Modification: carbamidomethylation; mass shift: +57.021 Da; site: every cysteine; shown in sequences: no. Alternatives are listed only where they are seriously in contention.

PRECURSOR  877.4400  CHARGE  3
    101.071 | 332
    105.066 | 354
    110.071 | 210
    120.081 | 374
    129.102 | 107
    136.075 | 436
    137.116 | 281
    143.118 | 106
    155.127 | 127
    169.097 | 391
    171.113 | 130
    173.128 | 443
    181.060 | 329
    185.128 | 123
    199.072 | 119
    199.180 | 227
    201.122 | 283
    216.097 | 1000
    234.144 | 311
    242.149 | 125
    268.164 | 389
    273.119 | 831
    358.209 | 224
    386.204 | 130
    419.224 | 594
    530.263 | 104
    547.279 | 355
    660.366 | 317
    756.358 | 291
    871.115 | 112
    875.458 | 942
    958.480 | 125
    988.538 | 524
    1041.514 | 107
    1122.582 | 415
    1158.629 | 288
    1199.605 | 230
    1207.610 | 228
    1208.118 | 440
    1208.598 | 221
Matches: {"SQGLSQLYHNQSQGLLSQLQGQSK selected as M+1": "50%", "SQGLSQ(+0.98)LYHNQSQGLLSQLQGQSK": "25%"}
Annotation, assuming the first:
immonium Q: 101.071
immonium H: 110.071
y1-18: 129.102
immonium Y: 136.075
int. GL-28: 143.118
int. GL: 171.113
int. LS-28: 173.128
b2-17: 199.072
int. LS: 201.122
b2: 216.097
y2: 234.144
int. QL: 242.149
b3: 273.119
a4: 358.209
b4: 386.204
y4: 419.224
y5-17: 530.263
y5: 547.279
y6: 660.366
precursor-18^3+: 871.115
y8: 875.458
y17^2+: 958.480
y9: 988.538
y20^2+: 1122.582
y11: 1158.629
y22^2+: 1207.610
y22^2+ isotope: 1208.118

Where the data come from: The origin of the sample is Homo sapiens. Conditions of this sample: material: formalin-fixed paraffin-embedded tumor tissue; clinical group: diffuse large B-cell lymphoma; mixed: patient tumor and super-SILAC cell line standard; extract: tryptic peptides, strong anion exchange fractionation. Digestion: trypsin. Ion dissociation was performed by HCD.